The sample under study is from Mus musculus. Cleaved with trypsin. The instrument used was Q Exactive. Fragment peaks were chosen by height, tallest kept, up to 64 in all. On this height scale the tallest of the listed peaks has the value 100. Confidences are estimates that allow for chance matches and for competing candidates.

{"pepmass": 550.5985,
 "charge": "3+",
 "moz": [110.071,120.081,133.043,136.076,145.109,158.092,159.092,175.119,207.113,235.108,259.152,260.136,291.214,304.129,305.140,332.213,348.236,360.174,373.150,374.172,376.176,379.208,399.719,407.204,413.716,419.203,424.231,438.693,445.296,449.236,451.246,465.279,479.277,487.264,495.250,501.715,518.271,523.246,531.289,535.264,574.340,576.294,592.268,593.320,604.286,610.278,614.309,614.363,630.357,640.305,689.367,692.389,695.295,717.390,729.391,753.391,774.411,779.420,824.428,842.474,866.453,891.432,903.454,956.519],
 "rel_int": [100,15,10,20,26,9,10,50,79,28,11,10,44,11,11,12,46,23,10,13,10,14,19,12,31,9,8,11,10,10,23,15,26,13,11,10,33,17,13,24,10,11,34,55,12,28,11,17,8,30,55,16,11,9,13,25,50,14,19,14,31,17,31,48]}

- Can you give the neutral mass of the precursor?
  That works out to 1648.774 Da: (m/z − 1.00728) × 3.

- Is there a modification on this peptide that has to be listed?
  Yes, it is modified: an iTRAQ 4-plex tag on the N-terminus and carbamidomethylation on C1.

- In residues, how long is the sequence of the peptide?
  Number of residues: 13.

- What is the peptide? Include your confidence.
  [+144.1021]-C[+57.0215]AFSHEGSVQLDR
Confidence in the match: 0.99
Could also be: nothing close

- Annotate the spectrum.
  {"immonium H": 110.071, "immonium F": 120.081, "immonium C(cam)": 133.043, "whole tag": 145.109, "y1-NH3": 158.092, "y1": 175.119, "b1": 305.140, "b5^2": 374.172, "b2": 376.176, "b6^2": 438.693, "a3": 495.250, "b8-H2O^2": 501.715, "b3": 523.246, "y4": 531.289, "b4-H2O": 592.268, "b4": 610.278, "y5": 630.357, "y6": 717.390, "y7": 774.411, "y8": 903.454}

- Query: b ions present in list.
  b1, b2, b3, b4, b5 and b6.

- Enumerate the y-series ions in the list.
  y1, y4, y5, y6, y7 and y8.

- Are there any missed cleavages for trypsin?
  It has none.